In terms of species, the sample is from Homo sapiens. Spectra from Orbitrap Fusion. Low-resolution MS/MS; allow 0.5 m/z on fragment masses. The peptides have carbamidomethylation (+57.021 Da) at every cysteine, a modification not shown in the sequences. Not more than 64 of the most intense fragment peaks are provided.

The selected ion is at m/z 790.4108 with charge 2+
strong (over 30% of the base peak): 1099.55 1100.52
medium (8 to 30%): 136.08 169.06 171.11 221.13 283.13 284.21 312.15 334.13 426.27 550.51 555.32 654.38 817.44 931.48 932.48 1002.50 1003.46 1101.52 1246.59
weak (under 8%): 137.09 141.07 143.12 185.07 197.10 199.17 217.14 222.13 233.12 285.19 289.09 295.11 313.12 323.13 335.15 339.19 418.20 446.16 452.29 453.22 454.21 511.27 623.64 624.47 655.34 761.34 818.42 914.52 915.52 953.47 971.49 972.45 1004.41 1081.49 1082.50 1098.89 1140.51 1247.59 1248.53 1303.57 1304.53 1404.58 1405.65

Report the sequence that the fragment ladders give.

The precursor's neutral mass is 1578.807 Da, given m/z 790.4108 and charge 2+.

The y ions, taken from the C-terminus, build up from water plus a proton (19.018):
y ion 426.27: +407.25 = residues left unassigned
y ion 555.32: +129.05 = E
y ion 654.38: +99.06 = V
y ion 817.44: +163.06 = Y
y ion 931.48: +114.04 = N
y ion 1002.50: +71.02 = A
y ion 1099.55: +97.05 = P
y ion 1246.59: +147.04 = F
Difference between MH+ and the last y ion: 333.22 = a gap, perhaps F + W, or M(+15.99) + W

b series (read from the N-terminus; start 1.007, a proton):
b2 221.13: +220.12 = a gap, perhaps G + Y
b3 334.13: +113.00 = L/I

Result: {220.12}LFPANYVE{407.25}, incomplete where a mass is shown. L is written for L/I.

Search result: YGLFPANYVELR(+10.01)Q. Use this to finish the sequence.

Gap 220.12 -> YG (220.085)
Gap 407.25 -> LR(+10.01)Q (407.252)
Whole peptide: calculated 1578.807 Da, measured 1578.807.

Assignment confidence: 0.99
Explained peaks: y9 = 1099.55 | y9 M+1 = 1100.52 | b2 = 221.13 | b3 = 334.13 | y3 = 426.27 | y8 = 1002.50 | y7 = 931.48 | y9(2+) = 550.51 | y6 = 817.44 | y5 = 654.38 | y10 = 1246.59 | y8 M+1 = 1003.46 | y4 = 555.32 | y7 M+1 = 932.48 | y10 M+1 = 1247.59 | a4 = 453.22 | y2-18 = 295.11 | y7-17 = 914.52 | y9-17 = 1082.50 | y5 M+1 = 655.34 | y9-18 = 1081.49 | y6 M+1 = 818.42